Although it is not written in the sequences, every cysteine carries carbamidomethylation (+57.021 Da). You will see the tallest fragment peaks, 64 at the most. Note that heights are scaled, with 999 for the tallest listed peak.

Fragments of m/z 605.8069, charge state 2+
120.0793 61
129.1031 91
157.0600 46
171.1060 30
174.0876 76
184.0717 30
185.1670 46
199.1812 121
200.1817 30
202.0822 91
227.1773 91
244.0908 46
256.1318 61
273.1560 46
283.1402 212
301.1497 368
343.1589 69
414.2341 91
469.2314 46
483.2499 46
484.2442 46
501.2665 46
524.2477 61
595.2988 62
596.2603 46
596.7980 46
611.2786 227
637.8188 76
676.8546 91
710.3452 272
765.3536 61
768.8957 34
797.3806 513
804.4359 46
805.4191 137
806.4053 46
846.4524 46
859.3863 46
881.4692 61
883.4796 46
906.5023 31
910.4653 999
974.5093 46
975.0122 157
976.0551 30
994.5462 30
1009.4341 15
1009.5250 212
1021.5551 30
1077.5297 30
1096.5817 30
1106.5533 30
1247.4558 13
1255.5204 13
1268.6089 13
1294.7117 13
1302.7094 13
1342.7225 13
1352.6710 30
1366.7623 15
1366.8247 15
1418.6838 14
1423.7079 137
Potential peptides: {"NSVLSVSDFSR": "firm, 99%"}
Chemical formula: C51H83N15O19; Precursor mass error: +0.2 ppm; Share of listed intensity explained: 61%; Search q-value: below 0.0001; Order not fixed by the main ion series: N1-S2, D8-R11
Fragment ions:
| m/z | ion |
|---|---|
| 120.0793 | Imm-F |
| 174.0876 | a2 |
| 184.0717 | b2-H2O |
| 202.0822 | b2 |
| 273.1560 | a3 |
| 283.1402 | b3-H2O |
| 301.1497 | b3 |
| 414.2341 | b4 |
| 483.2499 | b5-H2O |
| 484.2442 | b5-NH3 |
| 501.2665 | b5 |
| 524.2477 | y4 |
| 596.7980 | prec-H2O^2 |
| 611.2786 | y5 |
| 710.3452 | y6 |
| 797.3806 | y7 |
| 910.4653 | y8 |
| 1009.5250 | y9 |

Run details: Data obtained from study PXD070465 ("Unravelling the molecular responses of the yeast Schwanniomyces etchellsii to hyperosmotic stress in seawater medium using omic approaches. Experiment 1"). Conditions of this sample: organism: Schwanniomyces etchellsii; strain: CECT 11406; material: yeast cells. Digest: trypsin. The instrument in this experiment was TripleTOF 6600+.